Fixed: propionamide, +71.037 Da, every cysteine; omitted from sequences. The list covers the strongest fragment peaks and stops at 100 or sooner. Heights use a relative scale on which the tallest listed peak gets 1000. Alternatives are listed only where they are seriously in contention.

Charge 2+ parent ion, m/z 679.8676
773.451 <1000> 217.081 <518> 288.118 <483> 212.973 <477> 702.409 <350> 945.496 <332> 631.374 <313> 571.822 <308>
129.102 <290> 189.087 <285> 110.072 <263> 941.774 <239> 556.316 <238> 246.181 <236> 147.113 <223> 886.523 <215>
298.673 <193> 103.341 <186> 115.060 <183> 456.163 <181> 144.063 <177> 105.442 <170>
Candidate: SEAANLAAAGKEVK
Confidence in the match: 99%
Molecular formula: C57H99N17O21
Error: +0.4 ppm
Intensity explained: 64%
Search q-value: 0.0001
Taxon: Bos taurus
Precursor neutral mass: 1357.721 Da
Fragment annotation: y1-H2O+ (129.102), y1+ (147.113), a2+ (189.087), b2+ (217.081), y2+ (246.181), b3+ (288.118), b5-NH3+ (456.163), y12++ (571.822), y6+ (631.374), y7+ (702.409), y8+ (773.451), y9+ (886.523)

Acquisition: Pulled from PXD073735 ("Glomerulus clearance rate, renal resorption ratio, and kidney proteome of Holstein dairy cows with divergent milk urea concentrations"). The analysed material came from Bos taurus. The sample: strain: German Holstein; material: kidney cortex and medulla; medium: total mixed ration, 15% crude protein. The protein sample was treated with trypsin for digestion. Instrument = Q Exactive HF.